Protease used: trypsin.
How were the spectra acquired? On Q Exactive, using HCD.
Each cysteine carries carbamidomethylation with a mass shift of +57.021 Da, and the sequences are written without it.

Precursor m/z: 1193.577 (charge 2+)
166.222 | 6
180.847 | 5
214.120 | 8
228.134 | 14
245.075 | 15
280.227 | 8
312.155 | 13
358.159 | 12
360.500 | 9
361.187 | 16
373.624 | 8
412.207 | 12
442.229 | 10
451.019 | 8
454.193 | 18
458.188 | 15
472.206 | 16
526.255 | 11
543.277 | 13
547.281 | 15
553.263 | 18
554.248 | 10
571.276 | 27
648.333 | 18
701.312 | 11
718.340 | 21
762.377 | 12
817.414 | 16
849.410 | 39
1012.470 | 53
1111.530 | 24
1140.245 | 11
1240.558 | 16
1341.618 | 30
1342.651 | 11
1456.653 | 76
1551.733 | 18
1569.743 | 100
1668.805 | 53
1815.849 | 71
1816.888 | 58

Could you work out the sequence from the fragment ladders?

The precursor ion (m/z 1193.577, charge 2+) has a neutral mass of 2385.139 Da.

With water plus a proton (19.018) as the starting point, the y ladder from the C-terminus reads:
y(n) 547.281: +528.263 = a gap (residues unknown)
y(n) 648.333: +101.052 = T
y(n) 762.377: +114.044 = N
y(n) 849.410: +87.033 = S
y(n) 1012.470: +163.060 = Y
y(n) 1111.530: +99.060 = V
y(n) 1240.558: +129.028 = E
y(n) 1341.618: +101.060 = T
y(n) 1456.653: +115.035 = D
y(n) 1569.743: +113.090 = L/I
y(n) 1668.805: +99.062 = V
From: last y ion; to: whole peptide (MH+); difference: 717.34 = a gap (residues unknown)

Reading from the N-terminal end, the b series starts at a proton (1.007):
b2 245.075: +244.068 = perhaps D + E (order unknown)
b3 358.159: +113.084 = L/I
b4 472.206: +114.047 = N
b5 571.276: +99.070 = V
b6 718.340: +147.064 = F
b7 817.414: +99.074 = V

Partial sequence: <gap 244.068>LNVFVLDTEVYSNT<gap 528.263>. Any L could be I.

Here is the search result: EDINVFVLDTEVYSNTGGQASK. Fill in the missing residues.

Gap 244.068 -> ED (244.070)
Gap 528.263 -> GGQASK (528.266)
Peptide mass: 2385.134 Da (calculated).

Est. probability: 99%
Assignments: 214.120 (internal NV), 228.134 (internal IN), 245.075 (b(2)), 358.159 (b(3)), 361.187 (internal NVF), 442.229 (internal DINV), 454.193 (b(4)-H2O), 472.206 (b(4)), 543.277 (a(5)), 547.281 (y(6)), 553.263 (b(5)-H2O), 554.248 (b(5)-NH3), 571.276 (b(5)), 648.333 (y(7)), 701.312 (b(6)-NH3), 718.340 (b(6)), 762.377 (y(8)), 817.414 (b(7)), 849.410 (y(9)), 1012.470 (y(10)), 1111.530 (y(11)), 1240.558 (y(12)), 1341.618 (y(13)), 1456.653 (y(14)), 1551.733 (y(15)-H2O), 1569.743 (y(15)), 1668.805 (y(16)), 1815.849 (y(17))